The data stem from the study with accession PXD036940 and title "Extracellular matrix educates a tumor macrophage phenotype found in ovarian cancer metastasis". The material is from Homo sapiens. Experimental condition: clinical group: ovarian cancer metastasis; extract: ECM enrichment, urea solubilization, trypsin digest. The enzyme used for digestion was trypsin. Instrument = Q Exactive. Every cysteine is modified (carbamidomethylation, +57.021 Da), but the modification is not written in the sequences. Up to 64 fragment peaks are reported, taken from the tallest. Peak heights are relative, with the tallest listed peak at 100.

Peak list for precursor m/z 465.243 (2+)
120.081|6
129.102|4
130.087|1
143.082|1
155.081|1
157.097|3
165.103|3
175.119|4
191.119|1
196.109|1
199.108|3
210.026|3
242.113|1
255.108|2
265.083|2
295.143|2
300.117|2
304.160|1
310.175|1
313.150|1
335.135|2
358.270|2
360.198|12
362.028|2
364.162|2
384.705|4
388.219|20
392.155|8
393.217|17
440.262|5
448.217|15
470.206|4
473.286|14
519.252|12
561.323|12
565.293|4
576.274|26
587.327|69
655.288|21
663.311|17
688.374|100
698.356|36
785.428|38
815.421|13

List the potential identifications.
GSPTNLANR (0.99)

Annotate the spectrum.
175.119 → y1
199.108 → PT internal
242.113 → b3
295.143 → PTN-H2O internal
313.150 → PTN internal
360.198 → y3
384.705 → y7-NH3++
393.217 → y7++
473.286 → y4
587.327 → y5
688.374 → y6
785.428 → y7

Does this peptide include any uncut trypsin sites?
None present.